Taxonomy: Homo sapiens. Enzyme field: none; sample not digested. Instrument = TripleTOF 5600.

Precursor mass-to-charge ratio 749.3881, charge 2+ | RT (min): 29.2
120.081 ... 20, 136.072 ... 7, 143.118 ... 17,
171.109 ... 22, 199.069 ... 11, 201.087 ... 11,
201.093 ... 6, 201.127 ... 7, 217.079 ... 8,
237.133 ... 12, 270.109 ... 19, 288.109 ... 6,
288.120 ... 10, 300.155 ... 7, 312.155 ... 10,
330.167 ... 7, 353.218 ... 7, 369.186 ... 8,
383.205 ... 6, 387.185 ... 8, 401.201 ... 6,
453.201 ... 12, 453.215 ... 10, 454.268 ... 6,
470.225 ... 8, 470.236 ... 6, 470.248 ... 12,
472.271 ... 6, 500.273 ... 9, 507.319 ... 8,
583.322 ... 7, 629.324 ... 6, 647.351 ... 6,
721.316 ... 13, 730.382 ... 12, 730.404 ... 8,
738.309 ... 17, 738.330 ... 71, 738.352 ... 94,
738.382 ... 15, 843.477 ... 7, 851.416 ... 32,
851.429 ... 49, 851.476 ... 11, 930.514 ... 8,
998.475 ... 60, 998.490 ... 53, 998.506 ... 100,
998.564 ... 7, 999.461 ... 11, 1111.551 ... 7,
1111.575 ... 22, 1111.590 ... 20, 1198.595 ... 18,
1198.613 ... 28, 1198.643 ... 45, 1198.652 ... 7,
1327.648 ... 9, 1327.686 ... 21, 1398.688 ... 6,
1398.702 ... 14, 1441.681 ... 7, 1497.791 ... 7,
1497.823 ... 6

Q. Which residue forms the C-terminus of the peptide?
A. Residue: serine (S).

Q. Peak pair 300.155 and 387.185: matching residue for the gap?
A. With a residue mass of 87.032, serine (S) matches the gap of 87.030.

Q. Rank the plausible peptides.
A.
1. VAESLFLPRTDYS (very strong)

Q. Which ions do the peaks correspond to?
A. 120.08 (imm(F)), 143.12 (a2+), 171.11 (b2+), 270.11 (internal AES-H2O), 288.12 (internal AES), 300.16 (b3+), 312.16 (internal ESL-H2O), 330.17 (internal ESL), 369.19 (b4-H2O+), 387.19 (b4+), 401.20 (internal AESL), 470.24 (internal PRTD), 472.27 (a5+), 500.27 (b5+), 629.32 (b6-H2O+), 647.35 (b6+), 721.32 (y6-NH3+), 738.35 (y6+), 851.43 (y7+), 998.49 (y8+), 1111.58 (y9+), 1198.61 (y10+), 1327.65 (y11+), 1398.69 (y12+)

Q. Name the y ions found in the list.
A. y6, y7, y8, y9, y10, y11 and y12.

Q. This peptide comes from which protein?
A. HLA class II histocompatibility antigen, DP alpha 1 chain (HLA-DPA1, P20036), residues 163 to 175.